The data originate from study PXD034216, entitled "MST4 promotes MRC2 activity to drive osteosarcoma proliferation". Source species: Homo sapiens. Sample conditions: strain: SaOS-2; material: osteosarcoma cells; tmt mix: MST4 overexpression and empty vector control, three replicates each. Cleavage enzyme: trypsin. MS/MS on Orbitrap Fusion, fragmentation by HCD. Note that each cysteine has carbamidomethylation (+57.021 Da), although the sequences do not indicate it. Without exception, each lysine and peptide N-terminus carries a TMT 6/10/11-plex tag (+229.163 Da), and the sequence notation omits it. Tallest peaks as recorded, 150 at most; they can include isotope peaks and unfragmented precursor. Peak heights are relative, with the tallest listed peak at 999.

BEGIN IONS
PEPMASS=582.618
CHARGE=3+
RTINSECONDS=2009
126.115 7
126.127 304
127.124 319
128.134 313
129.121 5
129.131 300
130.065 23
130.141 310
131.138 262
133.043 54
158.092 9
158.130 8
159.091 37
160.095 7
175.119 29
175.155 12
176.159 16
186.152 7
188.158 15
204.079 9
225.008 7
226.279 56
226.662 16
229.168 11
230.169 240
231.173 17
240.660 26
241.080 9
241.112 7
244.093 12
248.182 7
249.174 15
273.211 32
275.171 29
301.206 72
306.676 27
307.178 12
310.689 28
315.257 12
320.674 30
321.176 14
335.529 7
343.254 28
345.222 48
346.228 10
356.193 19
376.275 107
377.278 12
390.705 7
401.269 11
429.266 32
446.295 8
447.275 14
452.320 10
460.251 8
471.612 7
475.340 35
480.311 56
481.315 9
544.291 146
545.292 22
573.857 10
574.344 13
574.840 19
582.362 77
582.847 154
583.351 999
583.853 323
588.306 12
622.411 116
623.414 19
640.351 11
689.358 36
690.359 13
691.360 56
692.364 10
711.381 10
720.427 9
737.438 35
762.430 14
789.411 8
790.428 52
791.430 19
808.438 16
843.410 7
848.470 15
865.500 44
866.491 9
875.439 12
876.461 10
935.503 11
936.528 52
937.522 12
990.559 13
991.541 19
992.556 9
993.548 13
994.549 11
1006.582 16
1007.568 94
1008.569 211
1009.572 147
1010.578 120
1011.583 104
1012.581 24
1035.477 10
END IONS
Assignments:
| m/z | ion |
|---|---|
| 175.119 | y1 +R |
| 345.222 | y3 +GL |
| 460.251 | y4 +D |
| 588.306 | y5 +Q |
| 689.358 | y6 +T |
| 875.439 | y7 +W |
| 1035.477 | y8 +C |
| 343.254 | b1 +I |
| 480.311 | b2 +H |
| 240.660 | b2^2+ |
| 640.351 | b3 +C |
| 320.674 | b3^2+ |
| 711.381 | b4 +A |
| 356.193 | b4^2+ |
| 158.092 | y1-NH3 |
| 315.257 | a1 |
| 452.320 | a2 |
| 133.043 | C(cam) immonium |
| 159.091 | W immonium |
| 230.169 | cleaved tag |
| 126.115 | tag reporter |
| 126.127 | tag reporter |
| 127.124 | tag reporter |
| 128.134 | tag reporter |
| 129.131 | tag reporter |
| 130.141 | tag reporter |
| 131.138 | tag reporter |
| 160.095 | W immonium iso1 |
| 231.173 | cleaved tag iso1 |
| 321.176 | b3^2+ iso1 |
| 346.228 | y3 iso1 |
| 481.315 | b2 iso1 |
| 690.359 | y6 iso1 |
Proposed peptide: IHCACWTQDGLR (confidence 99%)
Modified residues: only the fixed ones
Monoisotopic mass: 1744.8340 Da
Bond coverage: 10 of 11
Protein's organism: Homo sapiens
Order not fixed by the main ion series: G10-L11